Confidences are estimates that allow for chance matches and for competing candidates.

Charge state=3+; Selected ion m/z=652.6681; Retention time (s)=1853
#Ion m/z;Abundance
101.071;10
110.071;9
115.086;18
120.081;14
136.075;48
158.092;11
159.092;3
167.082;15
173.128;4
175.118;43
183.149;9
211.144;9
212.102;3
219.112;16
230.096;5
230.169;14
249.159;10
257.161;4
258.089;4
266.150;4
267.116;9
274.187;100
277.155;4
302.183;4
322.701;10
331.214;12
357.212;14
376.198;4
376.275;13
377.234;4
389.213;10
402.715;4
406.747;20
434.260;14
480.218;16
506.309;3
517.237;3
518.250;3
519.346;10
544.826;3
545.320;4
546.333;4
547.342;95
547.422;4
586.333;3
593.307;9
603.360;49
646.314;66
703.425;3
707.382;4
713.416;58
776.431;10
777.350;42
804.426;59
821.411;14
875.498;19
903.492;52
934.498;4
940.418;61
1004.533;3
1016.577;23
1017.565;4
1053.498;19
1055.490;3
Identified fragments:
m/z 120.081: immonium F
m/z 136.075: immonium Y
m/z 158.092: y1-NH3
m/z 175.118: y1
m/z 183.149: int(LP-CO)
m/z 211.144: int(LP)
m/z 230.096: int(PC[Carbamidomethyl]-CO)
m/z 230.169: whole tag
m/z 249.159: int(IY-CO)
m/z 257.161: y2-NH3
m/z 258.089: int(PC[Carbamidomethyl])
m/z 274.187: y2
m/z 277.155: int(IY)
m/z 377.234: b1
m/z 389.213: y3
m/z 434.260: b2
m/z 518.250: y4
m/z 519.346: a3
m/z 547.342: b3
m/z 646.314: y6
m/z 776.431: a5
m/z 777.350: y7
m/z 804.426: b5
m/z 875.498: a6
m/z 903.492: b6
m/z 940.418: y8
m/z 1016.577: b7
m/z 1053.498: y9
Candidates, best first:
1. [TMT6plex]-FGLPC[Carbamidomethyl]VIYMGAEDVR (confident, 99%)
Modified residues: a TMT 6/10/11-plex tag on the N-terminus and carbamidomethylation on C5
Elemental formula: C85[13C]4H139N20[15N]O24S2
Intensity explained: 68%
Cleavages seen: 12 of 14
Order not shown by the fragments: P4-C5, G10-A11

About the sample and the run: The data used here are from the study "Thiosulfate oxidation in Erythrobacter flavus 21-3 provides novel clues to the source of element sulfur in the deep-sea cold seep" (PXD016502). Organism: Qipengyuania flava. Sample details: strain: 21-3; genome: CP032228; material: cells; genotype: wild type; medium: 2216E marine broth in artificial seawater. Digest: trypsin. Spectra from Q Exactive Plus, fragmentation method HCD.